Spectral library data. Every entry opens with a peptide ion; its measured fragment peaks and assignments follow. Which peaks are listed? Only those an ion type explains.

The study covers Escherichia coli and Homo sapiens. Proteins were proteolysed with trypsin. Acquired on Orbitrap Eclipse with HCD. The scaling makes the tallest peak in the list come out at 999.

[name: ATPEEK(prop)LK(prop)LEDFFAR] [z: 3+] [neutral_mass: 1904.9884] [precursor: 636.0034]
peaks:
120.081 ... 184 "immonium F"
145.097 ... 278 "a2"
171.112 ... 28 "internal TP-CO"
173.092 ... 235 "b2"
175.119 ... 178 "y1"
199.108 ... 83 "internal TP"
215.139 ... 58 "internal LE-CO"
227.103 ... 155 "internal PE"
229.129 ... 29 "y2-NH3"
235.108 ... 33 "internal DF-CO"
243.134 ... 68 "internal LE"
245.077 ... 23 "internal ED"
246.156 ... 114 "y2"
263.103 ... 22 "internal DF"
270.218 ... 107 "internal K(prop)L-CO"
270.650 ... 22 "y4++"
296.160 ... 67 "internal EK(prop)-H2O"
298.212 ... 108 "internal K(prop)L"
314.171 ... 55 "internal EK(prop)"
356.145 ... 168 "internal PEE"
358.161 ... 38 "internal LED"
376.198 ... 36 "y3-NH3"
393.225 ... 188 "y3"
409.245 ... 33 "internal EK(prop)L-H2O"
425.203 ... 53 "internal EEK(prop)-H2O"
427.256 ... 57 "internal EK(prop)L"
443.215 ... 40 "internal EEK(prop)"
449.228 ... 26 "y7++"
482.334 ... 56 "internal K(prop)LK(prop)"
496.276 ... 22 "b8-H2O++"
540.263 ... 234 "internal PEEK(prop)"
540.295 ... 297 "y4"
542.282 ... 39 "internal K(prop)LED"
611.377 ... 26 "internal EK(prop)LK(prop)"
653.351 ... 338 "internal PEEK(prop)L"
655.321 ... 663 "y5"
694.343 ... 38 "b6-H2O"
712.352 ... 44 "b6"
766.352 ... 125 "y6-H2O"
784.363 ... 939 "y6"
807.425 ... 64 "b7-H2O"
825.443 ... 71 "b7"
837.471 ... 299 "internal PEEK(prop)LK(prop)"
858.954 ... 32 "y13-NH3++"
867.460 ... 228 "y13++"
879.436 ... 63 "y7-H2O"
897.446 ... 999 "y7"
991.544 ... 28 "b8-H2O"
1009.555 ... 37 "b8"
1081.568 ... 295 "y8"
1194.649 ... 176 "y9"
1378.773 ... 57 "y10"
1507.815 ... 54 "y11"
Confidence in the match: 0.90

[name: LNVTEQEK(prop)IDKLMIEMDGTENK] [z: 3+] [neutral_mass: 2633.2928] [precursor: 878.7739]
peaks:
129.102 ... 265 "y1-H2O"
147.113 ... 80 "y1"
200.139 ... 106 "a2"
211.108 ... 144 "b2-NH3"
228.134 ... 999 "b2"
244.129 ... 135 "y2-NH3"
261.156 ... 182 "y2"
274.104 ... 57 "internal DGT"
327.203 ... 230 "b3"
390.199 ... 71 "y3"
411.223 ... 57 "b4-NH3"
428.251 ... 58 "b4"
548.268 ... 312 "y5"
663.295 ... 171 "y6"
762.351 ... 58 "y13++"
794.334 ... 268 "y7"
905.367 ... 63 "y8-H2O"
910.959 ... 100 "y15++"
923.377 ... 369 "y8"
975.479 ... 62 "y16++"
998.512 ... 86 "b8"
1030.998 ... 94 "y17-NH3++"
1036.461 ... 331 "y9"
1039.509 ... 96 "y17++"
1040.012 ... 137 "y17++ M+1"
1104.032 ... 163 "y18++"
1111.594 ... 78 "b9"
1146.051 ... 79 "y19-NH3++"
1154.555 ... 487 "y19++"
1167.501 ... 273 "y10"
1204.088 ... 244 "y20++"
1226.619 ... 72 "b10"
1261.108 ... 74 "y21++"
1280.584 ... 139 "y11"
1408.683 ... 72 "y12"
1523.705 ... 148 "y13"
Confidence in the match: 0.90